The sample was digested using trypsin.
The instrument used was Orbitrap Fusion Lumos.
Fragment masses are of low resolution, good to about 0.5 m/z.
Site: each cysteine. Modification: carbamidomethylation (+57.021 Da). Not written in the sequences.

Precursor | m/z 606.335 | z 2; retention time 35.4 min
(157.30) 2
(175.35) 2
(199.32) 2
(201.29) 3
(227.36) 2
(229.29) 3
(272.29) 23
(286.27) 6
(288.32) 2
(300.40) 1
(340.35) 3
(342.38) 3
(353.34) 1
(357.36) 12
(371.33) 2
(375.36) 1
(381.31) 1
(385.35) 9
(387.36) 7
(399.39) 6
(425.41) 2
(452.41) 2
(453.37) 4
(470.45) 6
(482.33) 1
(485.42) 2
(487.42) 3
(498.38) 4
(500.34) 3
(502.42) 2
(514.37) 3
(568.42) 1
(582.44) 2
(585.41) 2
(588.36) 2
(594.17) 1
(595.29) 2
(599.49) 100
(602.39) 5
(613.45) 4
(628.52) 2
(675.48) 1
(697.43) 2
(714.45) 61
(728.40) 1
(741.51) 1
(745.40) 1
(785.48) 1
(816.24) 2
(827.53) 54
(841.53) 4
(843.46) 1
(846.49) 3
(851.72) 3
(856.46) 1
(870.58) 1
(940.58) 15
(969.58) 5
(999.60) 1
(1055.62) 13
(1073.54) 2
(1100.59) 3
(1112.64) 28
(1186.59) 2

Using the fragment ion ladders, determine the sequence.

Precursor: m/z 606.335; charge: 2+; neutral mass: 1210.655 Da.

Beginning at water plus a proton (19.018), read the y ions from the C-terminus:
y2 288.32: +269.30 = a gap, perhaps L/I + R
y3 387.36: +99.04 = V
y4 502.42: +115.06 = D
y5 599.49: +97.07 = P
y6 714.45: +114.96 = D
y7 827.53: +113.08 = L/I
y8 940.58: +113.05 = L/I
y9 1055.62: +115.04 = D
y10 1112.64: +57.02 = G
Gap from the last y ion to MH+: 99.02 = V

Take a proton (1.007) as the start and read the b series from the N-terminus:
b(n) 272.29: +271.28 = a gap, perhaps D + R
b(n) 385.35: +113.06 = L/I
b(n) 498.38: +113.03 = L/I
b(n) 613.45: +115.07 = D

Reading, N- to C-terminus: VGDLLDPDV{269.30} (unresolved stretches are given as masses). L is written for L/I.

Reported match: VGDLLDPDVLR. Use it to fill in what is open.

- LR: calculated 269.185, observed 269.30
Peptide mass: 1210.656 Da (calculated).

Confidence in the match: almost certain, 99%
Interpreted peaks:
272.29,b3
288.32,y2
357.36,a4
385.35,b4
387.36,y3
470.45,a5
498.38,b5
502.42,y4
582.44,y5-NH3
599.49,y5
613.45,b6
714.45,y6
827.53,y7
940.58,y8
1055.62,y9
1112.64,y10